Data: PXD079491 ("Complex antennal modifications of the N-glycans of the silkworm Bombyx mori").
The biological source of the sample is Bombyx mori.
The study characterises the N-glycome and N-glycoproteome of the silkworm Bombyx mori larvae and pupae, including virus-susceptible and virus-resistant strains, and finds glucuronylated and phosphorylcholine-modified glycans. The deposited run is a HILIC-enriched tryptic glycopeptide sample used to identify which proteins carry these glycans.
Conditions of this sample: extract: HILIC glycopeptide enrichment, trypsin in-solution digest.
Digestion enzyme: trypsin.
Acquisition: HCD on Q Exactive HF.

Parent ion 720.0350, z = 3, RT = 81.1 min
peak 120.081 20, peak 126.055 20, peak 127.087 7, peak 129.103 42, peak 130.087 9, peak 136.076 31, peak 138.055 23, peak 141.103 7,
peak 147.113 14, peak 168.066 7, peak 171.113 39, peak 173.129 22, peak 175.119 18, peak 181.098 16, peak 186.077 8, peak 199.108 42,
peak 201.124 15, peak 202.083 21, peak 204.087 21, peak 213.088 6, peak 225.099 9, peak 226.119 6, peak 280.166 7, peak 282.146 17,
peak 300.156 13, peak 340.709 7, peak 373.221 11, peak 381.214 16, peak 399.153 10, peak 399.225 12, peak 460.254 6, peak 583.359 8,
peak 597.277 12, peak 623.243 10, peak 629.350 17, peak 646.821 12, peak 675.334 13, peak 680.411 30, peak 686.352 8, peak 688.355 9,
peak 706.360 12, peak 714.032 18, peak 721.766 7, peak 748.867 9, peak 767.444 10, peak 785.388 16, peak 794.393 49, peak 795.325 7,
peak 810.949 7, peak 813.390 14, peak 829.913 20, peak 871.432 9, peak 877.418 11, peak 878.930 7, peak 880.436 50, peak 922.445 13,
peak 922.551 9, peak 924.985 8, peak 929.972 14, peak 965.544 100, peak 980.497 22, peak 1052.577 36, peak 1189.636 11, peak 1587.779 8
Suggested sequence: TPTVTAPDADHSPTSPPLPTR
Match probability: 99%
Competing matches: none found
PTMs: none
Elemental formula: C93H148N26O33
Intensity explained: 64%
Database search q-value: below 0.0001
Observed mass: 2157.083 Da
Labelled peaks: 965.544 is y9, 880.436 is y17(2+), 794.393 is y15(2+), 199.108 is b2, 171.113 is a2, 1052.577 is y10, 680.411 is y6, 173.129 is internal-TV-CO, 980.497 is y19(2+), 829.913 is y16(2+), 714.032 is precursor-H2O(3+), 175.119 is y1, 282.146 is b3-H2O, 381.214 is b4-H2O, 181.098 is b2-H2O, 785.388 is y15-H2O(2+), 201.124 is internal-TV, 929.972 is y18(2+), 300.156 is b3, 597.277 is b12(2+), 399.225 is b4, 1189.636 is y11, 373.221 is y3, 767.444 is y7, 623.243 is internal-PDADHS, 399.153 is internal-PDAD, 871.432 is y17-H2O(2+), 688.355 is y13(2+), 225.099 is internal-HS, 686.352 is y20(3+), 1587.779 is y15, 583.359 is y5, 340.709 is y6(2+), 213.088 is internal-PD